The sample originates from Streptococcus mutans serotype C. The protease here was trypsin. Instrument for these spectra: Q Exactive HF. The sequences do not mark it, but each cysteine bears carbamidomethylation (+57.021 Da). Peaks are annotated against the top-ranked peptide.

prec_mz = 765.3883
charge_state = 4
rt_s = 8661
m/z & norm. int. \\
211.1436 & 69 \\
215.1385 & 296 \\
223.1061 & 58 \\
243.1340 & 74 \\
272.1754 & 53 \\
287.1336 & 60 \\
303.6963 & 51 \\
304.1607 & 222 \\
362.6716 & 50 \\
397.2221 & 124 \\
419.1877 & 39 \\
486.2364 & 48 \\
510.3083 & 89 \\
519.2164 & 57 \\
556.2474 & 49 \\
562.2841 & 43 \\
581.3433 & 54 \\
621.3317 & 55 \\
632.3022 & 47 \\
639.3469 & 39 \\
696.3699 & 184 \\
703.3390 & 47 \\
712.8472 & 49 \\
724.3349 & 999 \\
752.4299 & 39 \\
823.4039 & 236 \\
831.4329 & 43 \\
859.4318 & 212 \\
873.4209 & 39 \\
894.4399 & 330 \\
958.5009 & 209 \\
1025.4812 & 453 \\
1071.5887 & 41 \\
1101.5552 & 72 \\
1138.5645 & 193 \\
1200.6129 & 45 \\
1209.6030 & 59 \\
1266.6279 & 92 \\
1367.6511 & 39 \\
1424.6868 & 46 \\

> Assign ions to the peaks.
y2 +ER at 304.1607, y3 +D at 419.1877, y4 +H at 556.2474, y6 +PA at 724.3349, y6^2 at 362.6716, y7 +V at 823.4039, y8 +A at 894.4399, y9 +M at 1025.4812, y10 +I at 1138.5645, y11 +A at 1209.6030, y12 +G at 1266.6279, y13 +T at 1367.6511, y14 +G at 1424.6868, y14^2 at 712.8472, y17^2 +ASY at 873.4209, b2 +EI at 243.1340, b5 +PIW at 639.3469, b6 +I at 752.4299, b9 +ADY at 1101.5552, b10 +V at 1200.6129, y2-NH3 at 287.1336, b5-H2O at 621.3317, a2 at 215.1385, int(IP) at 211.1436, int(PIW) at 397.2221, int(WIAD) at 486.2364, int(IPIW) at 510.3083, int(PIWIA) at 581.3433, int(PIWIAD) at 696.3699

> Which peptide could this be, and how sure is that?
EIPIWIADYVLASYGTGAIMAVPAHDER, 0.99